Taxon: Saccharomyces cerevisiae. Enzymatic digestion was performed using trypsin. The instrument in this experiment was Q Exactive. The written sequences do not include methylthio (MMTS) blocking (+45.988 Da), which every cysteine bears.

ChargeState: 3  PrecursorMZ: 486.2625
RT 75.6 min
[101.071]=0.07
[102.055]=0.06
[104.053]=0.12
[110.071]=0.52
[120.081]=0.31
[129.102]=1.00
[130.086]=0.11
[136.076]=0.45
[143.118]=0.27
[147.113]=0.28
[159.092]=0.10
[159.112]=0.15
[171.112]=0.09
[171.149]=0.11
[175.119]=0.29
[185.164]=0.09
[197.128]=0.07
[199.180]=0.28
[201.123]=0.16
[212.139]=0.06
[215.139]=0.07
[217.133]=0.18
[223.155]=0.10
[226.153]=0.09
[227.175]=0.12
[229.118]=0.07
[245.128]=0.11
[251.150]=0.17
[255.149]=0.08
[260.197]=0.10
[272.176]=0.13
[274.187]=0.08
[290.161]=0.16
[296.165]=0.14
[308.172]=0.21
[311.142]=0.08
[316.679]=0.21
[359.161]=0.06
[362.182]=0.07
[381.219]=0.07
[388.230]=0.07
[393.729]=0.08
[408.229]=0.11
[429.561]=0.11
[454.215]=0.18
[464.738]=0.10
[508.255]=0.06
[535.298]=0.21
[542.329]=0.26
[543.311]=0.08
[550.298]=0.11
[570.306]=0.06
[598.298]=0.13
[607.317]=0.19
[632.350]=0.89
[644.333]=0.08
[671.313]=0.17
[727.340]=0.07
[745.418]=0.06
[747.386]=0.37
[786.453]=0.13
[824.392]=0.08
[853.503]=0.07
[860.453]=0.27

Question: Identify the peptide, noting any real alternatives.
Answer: GLHLEM(+15.99)KPFNVR [very high]

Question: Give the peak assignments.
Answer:
imm E 102.055
imm M 104.053
imm H 110.071
imm F 120.081
a2+ 143.118
b2+ 171.112
y1+ 175.119
y2+ 274.187
b3-H2O+ 290.161
b3+ 308.172
y5++ 316.679
y3+ 388.230
y10+++ 429.561
y4+ 535.298
b5+ 550.298
y5+ 632.350